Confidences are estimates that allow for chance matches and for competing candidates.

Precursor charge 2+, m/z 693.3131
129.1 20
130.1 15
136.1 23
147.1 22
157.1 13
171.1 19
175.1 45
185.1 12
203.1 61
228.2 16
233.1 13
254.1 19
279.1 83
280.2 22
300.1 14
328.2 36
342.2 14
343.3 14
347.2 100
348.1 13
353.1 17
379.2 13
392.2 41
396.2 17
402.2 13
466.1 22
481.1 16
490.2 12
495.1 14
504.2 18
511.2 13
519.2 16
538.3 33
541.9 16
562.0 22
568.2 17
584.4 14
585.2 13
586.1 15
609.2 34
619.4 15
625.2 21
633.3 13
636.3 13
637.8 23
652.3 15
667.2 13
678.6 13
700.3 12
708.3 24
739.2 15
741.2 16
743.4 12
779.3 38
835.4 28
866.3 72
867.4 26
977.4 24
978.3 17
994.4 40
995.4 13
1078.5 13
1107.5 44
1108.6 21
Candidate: M[+15.9949]MLQSAVFDGDR (confidence 0.70); MM[+15.9949]LQSAVFDGDR (confidence 0.25)
Protein's organism: Trichodesmium erythraeum
Measured neutral mass: 1384.612 Da
Ion assignments, taking the likeliest candidate:
129.1 20 n/a
130.1 15 n/a
136.1 23 n/a
147.1 22 n/a
157.1 13 y1-18
171.1 19 n/a
175.1 45 y1
185.1 12 n/a
203.1 61 n/a
228.2 16 n/a
233.1 13 n/a
254.1 19 n/a
279.1 83 b2
280.2 22 n/a
300.1 14 n/a
328.2 36 n/a
342.2 14 n/a
343.3 14 n/a
347.2 100 y3
348.1 13 n/a
353.1 17 n/a
379.2 13 n/a
392.2 41 b3
396.2 17 n/a
402.2 13 n/a
466.1 22 n/a
481.1 16 n/a
490.2 12 n/a
495.1 14 n/a
504.2 18 n/a
511.2 13 n/a
519.2 16 n/a
538.3 33 n/a
541.9 16 n/a
562.0 22 n/a
568.2 17 n/a
584.4 14 n/a
585.2 13 n/a
586.1 15 n/a
609.2 34 y5
619.4 15 n/a
625.2 21 n/a
633.3 13 n/a
636.3 13 n/a
637.8 23 n/a
652.3 15 n/a
667.2 13 n/a
678.6 13 n/a
700.3 12 n/a
708.3 24 y6
739.2 15 n/a
741.2 16 n/a
743.4 12 n/a
779.3 38 y7
835.4 28 n/a
866.3 72 y8
867.4 26 y8 M+1
977.4 24 y9-17
978.3 17 y9-17 M+1
994.4 40 y9
995.4 13 y9 M+1
1078.5 13 b10-18
1107.5 44 y10
1108.6 21 y10 M+1

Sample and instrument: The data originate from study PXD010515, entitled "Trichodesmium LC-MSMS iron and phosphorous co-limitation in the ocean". Species: Trichodesmium erythraeum IMS101. Sample conditions: strain: IMS101. Protease: trypsin. The instrument in this experiment was Orbitrap Fusion. MS2 resolution: low (0.5 m/z tolerance).